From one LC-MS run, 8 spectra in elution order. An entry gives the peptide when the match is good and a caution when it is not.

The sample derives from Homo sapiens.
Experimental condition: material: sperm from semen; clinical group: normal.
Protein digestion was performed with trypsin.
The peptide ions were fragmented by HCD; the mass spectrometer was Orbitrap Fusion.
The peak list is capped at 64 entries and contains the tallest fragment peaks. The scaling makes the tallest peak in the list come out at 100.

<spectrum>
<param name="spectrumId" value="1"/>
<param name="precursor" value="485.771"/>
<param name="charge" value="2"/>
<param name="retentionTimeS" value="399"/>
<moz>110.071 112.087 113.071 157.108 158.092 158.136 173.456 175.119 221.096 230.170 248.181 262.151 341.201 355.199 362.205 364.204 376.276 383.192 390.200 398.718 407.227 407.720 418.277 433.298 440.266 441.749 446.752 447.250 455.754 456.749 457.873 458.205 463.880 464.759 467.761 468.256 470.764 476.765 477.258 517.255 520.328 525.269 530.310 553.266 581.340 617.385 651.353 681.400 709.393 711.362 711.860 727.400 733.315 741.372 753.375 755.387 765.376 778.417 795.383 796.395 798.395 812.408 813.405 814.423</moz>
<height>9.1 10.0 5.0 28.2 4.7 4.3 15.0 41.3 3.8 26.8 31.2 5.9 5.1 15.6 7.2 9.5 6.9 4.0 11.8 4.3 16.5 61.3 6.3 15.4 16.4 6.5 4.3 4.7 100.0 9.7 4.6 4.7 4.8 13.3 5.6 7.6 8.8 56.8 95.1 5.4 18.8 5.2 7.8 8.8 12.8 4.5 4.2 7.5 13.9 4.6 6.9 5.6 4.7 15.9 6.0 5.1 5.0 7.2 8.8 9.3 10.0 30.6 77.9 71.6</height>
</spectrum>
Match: none found
Neutral mass: 969.527 Da

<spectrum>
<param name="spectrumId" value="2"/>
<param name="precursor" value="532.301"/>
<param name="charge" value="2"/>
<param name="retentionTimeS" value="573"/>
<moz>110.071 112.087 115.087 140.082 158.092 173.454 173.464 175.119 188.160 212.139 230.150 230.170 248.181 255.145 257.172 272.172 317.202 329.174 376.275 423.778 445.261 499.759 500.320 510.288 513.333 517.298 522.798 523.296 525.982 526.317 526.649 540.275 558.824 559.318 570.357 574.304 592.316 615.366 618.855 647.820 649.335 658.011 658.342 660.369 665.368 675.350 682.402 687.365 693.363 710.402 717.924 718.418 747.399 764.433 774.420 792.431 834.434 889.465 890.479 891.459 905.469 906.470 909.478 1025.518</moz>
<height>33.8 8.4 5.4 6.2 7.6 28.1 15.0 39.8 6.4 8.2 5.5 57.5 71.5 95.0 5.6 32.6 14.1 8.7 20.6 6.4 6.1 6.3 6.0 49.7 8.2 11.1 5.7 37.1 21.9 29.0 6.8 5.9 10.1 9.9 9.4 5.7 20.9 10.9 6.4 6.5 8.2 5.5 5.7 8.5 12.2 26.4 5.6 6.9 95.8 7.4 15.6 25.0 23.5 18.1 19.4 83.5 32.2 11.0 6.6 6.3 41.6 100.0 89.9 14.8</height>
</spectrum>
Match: [+229.1629]-STSLSSPR, low
Neutral mass: 1062.587 Da
Identified fragments: 175.119 = y1, 272.172 = y2, 559.318 = y5, 747.399 = y7, 317.202 = b1, 792.431 = b6, 158.092 = y1-17, 255.145 = y2-17, 774.420 = b6-18, 764.433 = a6, 523.296 = parent-18^2, 112.087 = Imm-R-17, 230.170 = tag ion

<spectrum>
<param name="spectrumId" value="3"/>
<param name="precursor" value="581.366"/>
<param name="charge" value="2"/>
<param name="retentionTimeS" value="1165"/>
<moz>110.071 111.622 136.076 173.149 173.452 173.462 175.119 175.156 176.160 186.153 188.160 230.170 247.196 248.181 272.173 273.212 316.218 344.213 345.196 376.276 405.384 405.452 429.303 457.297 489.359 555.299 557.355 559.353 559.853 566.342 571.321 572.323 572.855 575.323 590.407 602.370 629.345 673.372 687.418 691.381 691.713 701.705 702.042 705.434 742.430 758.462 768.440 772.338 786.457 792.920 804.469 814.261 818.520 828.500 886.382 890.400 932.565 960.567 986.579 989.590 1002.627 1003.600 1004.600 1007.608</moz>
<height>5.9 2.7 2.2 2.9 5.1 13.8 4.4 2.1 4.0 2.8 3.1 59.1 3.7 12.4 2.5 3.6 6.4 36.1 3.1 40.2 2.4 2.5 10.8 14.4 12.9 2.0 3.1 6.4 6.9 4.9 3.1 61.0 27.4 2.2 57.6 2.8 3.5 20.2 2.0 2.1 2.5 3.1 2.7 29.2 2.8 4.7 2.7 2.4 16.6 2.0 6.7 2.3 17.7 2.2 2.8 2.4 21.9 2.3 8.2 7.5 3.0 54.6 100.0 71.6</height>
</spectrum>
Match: unassigned
Neutral mass: 1160.717 Da

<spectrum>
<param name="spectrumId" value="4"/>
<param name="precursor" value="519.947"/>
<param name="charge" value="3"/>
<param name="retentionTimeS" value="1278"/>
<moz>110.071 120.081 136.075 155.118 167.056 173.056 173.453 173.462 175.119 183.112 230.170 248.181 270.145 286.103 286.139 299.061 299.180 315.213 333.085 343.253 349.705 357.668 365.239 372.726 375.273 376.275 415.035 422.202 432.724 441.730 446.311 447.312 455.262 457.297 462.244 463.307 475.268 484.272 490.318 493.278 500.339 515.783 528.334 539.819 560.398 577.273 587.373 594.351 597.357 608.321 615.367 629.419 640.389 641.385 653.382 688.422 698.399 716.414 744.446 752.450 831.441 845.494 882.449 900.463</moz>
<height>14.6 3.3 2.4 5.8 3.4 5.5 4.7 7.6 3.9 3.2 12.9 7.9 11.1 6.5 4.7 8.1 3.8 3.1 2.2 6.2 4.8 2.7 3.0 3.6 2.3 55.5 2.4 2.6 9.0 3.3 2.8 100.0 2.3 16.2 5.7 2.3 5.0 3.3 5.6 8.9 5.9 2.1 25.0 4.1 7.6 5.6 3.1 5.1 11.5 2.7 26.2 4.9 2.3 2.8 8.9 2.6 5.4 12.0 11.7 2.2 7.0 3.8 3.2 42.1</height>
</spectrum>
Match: unassigned
Neutral mass: 1556.819 Da

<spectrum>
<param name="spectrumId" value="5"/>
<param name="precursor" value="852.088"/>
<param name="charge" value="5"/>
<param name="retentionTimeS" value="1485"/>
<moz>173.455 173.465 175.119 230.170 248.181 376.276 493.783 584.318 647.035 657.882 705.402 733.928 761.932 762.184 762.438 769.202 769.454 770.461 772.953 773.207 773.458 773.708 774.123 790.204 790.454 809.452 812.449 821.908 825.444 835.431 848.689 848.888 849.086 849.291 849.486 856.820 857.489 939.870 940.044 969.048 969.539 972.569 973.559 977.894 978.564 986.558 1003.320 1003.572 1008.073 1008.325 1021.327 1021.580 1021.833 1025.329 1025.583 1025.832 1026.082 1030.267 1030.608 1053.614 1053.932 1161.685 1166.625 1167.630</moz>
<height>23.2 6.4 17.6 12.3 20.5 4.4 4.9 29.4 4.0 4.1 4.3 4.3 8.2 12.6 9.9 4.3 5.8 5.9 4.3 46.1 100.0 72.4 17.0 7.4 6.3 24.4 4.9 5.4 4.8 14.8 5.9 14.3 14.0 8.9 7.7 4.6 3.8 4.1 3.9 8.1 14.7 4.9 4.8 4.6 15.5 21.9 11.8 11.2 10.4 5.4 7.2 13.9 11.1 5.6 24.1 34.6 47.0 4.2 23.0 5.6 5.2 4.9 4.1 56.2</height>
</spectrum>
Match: no confident match
Neutral mass: 4255.404 Da

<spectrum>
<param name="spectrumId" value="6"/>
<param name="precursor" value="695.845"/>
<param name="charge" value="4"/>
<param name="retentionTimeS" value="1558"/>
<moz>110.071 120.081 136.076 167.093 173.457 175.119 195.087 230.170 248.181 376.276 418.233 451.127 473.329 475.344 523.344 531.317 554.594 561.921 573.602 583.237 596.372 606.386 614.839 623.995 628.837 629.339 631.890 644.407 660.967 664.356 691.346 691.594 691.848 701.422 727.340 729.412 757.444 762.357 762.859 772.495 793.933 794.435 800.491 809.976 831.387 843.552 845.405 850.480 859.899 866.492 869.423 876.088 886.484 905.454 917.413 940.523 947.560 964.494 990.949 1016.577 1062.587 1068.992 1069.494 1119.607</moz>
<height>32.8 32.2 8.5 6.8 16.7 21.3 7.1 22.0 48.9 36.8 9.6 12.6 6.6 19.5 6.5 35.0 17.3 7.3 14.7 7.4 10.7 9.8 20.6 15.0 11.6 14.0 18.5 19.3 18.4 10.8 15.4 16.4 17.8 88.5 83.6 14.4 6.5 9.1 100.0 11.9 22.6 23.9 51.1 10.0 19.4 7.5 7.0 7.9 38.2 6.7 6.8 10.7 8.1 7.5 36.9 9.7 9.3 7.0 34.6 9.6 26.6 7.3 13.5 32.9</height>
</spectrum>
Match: unidentified
Neutral mass: 2779.351 Da

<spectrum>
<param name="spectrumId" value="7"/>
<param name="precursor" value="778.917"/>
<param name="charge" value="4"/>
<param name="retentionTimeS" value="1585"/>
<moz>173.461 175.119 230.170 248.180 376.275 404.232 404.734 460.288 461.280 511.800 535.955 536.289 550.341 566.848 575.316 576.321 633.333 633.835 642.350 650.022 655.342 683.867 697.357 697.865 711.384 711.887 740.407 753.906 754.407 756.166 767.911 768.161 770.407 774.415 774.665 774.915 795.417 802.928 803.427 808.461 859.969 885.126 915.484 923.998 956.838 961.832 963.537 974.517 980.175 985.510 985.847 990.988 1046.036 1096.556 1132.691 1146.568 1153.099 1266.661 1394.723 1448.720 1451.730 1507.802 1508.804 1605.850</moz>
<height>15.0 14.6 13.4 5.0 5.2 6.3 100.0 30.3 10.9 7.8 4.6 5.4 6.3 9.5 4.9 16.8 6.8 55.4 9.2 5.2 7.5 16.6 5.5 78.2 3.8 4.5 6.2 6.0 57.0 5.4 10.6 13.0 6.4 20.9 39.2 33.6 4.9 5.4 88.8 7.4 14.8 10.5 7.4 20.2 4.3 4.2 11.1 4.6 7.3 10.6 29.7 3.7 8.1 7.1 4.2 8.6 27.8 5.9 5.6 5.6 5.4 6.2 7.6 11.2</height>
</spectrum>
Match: no confident match
Neutral mass: 3111.639 Da

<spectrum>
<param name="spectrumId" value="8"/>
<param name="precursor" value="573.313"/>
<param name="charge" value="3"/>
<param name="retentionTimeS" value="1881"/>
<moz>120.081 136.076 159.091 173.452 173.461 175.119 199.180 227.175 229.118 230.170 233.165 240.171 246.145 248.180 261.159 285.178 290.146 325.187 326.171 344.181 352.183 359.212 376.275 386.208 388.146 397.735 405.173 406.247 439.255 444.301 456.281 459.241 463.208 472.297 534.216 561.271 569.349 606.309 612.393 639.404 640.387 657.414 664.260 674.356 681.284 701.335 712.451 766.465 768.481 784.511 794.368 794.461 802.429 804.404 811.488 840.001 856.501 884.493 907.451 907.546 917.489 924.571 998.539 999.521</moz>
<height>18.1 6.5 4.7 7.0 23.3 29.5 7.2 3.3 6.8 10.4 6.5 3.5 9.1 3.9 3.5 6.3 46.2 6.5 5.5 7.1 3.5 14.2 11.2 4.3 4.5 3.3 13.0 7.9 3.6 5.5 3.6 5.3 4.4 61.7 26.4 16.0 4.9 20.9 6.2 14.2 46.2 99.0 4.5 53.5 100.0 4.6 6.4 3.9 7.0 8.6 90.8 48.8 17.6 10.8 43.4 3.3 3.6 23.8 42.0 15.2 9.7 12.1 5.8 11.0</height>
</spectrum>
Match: unknown
Neutral mass: 1716.917 Da